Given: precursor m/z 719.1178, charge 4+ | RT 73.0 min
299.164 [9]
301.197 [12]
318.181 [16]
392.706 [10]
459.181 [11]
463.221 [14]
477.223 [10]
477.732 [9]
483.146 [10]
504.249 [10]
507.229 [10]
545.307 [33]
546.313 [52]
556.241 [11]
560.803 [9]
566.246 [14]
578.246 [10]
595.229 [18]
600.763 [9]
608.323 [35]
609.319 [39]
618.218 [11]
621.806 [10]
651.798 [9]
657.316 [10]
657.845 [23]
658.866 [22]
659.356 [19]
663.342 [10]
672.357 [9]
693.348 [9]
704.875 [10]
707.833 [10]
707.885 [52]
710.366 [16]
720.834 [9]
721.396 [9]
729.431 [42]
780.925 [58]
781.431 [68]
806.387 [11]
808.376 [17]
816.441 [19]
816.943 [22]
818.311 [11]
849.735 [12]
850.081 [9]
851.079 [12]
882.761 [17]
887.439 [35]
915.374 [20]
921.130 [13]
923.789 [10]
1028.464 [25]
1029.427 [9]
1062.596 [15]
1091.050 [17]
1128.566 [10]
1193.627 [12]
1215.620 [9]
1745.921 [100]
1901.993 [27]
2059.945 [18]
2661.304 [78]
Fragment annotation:
2661.30 y24
781.43 y14++ M+1
780.93 y14++
608.32 y11++
1028.46 b9
657.85 y12++
816.94 y15++ M+1
816.44 y15++
808.38 b7
1091.05 y20++
318.18 int AFV
477.22 b8-H2O++
657.32 b12++
483.15 int DDHD
850.08 y23+++
1215.62 y11
693.35 b6
Best match: LVIDDHDYGVN(+0.98)AFVVPLRDTDGNTVK (possible) / LVIDDHDYGVNAFVVPLRDTDGNTVK as its M+1 isotope (possible)
Protein match: acyl-CoA oxidase (Fjoh_3394, A5FEF7)
Protein's organism: Flavobacterium johnsoniae
Precursor neutral mass: 2872.442 Da

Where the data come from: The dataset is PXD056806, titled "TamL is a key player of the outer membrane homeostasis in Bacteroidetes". The sample was obtained from Flavobacterium johnsoniae. The digestion used trypsin. What were the spectra measured on? timsTOF Pro.